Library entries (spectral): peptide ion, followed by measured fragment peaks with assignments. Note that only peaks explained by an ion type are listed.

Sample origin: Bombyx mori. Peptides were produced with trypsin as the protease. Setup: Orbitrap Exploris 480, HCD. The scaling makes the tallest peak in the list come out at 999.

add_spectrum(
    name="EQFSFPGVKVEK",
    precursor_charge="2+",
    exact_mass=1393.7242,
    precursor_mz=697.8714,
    mz_values=np.array([147.113, 240.099, 241.082, 254.150, 258.109, 375.225, 382.246, 387.165, 474.200, 481.315, 503.321, 610.360, 659.412, 689.363, 756.464, 903.534, 990.563, 1137.635]),
    intensity_values=np.array([185, 599, 90, 175, 436, 88, 236, 141, 141, 144, 160, 164, 86, 83, 999, 196, 295, 261]),
    assignment=["y1", "b2-H2O", "b2-NH3", "internal-PGV", "b2", "y3", "internal-PGVK", "b3-H2O", "b4-H2O", "internal-PGVKV", "y4", "internal-PGVKVE", "y6", "parent-NH3 2+", "y7", "y8", "y9", "y10"]
)
Match probability: 0.99

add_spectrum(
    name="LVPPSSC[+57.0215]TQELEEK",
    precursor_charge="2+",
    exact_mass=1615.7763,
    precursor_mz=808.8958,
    mz_values=np.array([185.093, 185.165, 195.113, 213.160, 258.146, 276.155, 282.145, 294.182, 387.193, 405.201, 518.287, 645.295, 654.294, 693.815, 702.821, 876.434, 1036.463, 1123.499, 1210.528, 1307.585, 1404.635]),
    intensity_values=np.array([15, 75, 14, 35, 55, 74, 17, 82, 31, 29, 32, 25, 156, 33, 999, 20, 17, 35, 68, 99, 75]),
    assignment=["internal-PS", "a2", "internal-PP", "b2", "y2-H2O", "y2", "internal-PPS", "internal-VPP", "y3-H2O", "y3", "y4", "y11-H2O 2+", "y11 2+", "y12-H2O 2+", "y12 2+", "y7", "y8", "y9", "y10", "y11", "y12"]
)
Match probability: 0.99

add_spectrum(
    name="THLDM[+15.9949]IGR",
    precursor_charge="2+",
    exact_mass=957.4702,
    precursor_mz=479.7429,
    mz_values=np.array([110.072, 112.087, 158.093, 175.119, 211.120, 221.104, 232.141, 239.114, 345.225, 352.199, 397.220, 428.263, 429.217, 447.744, 467.228, 492.262, 543.290, 607.288, 656.374, 720.372]),
    intensity_values=np.array([367, 45, 61, 172, 170, 84, 52, 952, 38, 152, 304, 215, 307, 150, 41, 107, 390, 275, 999, 588]),
    assignment=["imm. H", "imm. R-NH3", "y1-NH3", "y1", "a2", "b2-H2O", "y2", "b2", "y3", "b3", "y7-CH4SO 2+", "y4-CH4SO", "y7 2+", "parent-CH4SO 2+", "b4", "y4", "y5-CH4SO", "y5", "y6-CH4SO", "y6"]
)
Match probability: 0.99